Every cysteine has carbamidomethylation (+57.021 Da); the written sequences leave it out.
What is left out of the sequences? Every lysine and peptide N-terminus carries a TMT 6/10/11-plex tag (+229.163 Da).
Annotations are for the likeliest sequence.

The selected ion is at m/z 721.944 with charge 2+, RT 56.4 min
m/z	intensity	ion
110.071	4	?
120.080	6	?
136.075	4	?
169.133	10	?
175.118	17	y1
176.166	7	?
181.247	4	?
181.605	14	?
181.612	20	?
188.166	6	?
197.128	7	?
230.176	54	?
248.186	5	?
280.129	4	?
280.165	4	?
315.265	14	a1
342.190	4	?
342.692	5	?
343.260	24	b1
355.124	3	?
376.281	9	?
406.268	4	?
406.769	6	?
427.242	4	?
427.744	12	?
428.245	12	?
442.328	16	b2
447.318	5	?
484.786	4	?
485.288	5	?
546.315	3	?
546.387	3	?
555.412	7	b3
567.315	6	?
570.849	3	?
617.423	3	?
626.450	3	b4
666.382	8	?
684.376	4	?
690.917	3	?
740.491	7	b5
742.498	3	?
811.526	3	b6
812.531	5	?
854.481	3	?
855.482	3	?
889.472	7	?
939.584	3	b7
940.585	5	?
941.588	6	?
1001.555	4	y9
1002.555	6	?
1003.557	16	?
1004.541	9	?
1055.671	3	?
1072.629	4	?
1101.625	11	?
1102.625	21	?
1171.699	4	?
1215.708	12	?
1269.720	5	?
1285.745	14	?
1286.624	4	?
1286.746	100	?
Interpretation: LVLANAQMVVR 99%
Elemental formula: C61[13C]4H116N17[15N]O16S
Matched intensity: 16%
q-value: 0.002
Protein's organism: Escherichia coli
Observed mass: 1441.873 Da
Order taken from the database: M8-V10

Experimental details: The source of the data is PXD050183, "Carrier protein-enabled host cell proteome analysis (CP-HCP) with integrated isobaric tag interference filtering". Derived from Escherichia coli. Protease used: trypsin. Setup: Orbitrap Fusion, HCD.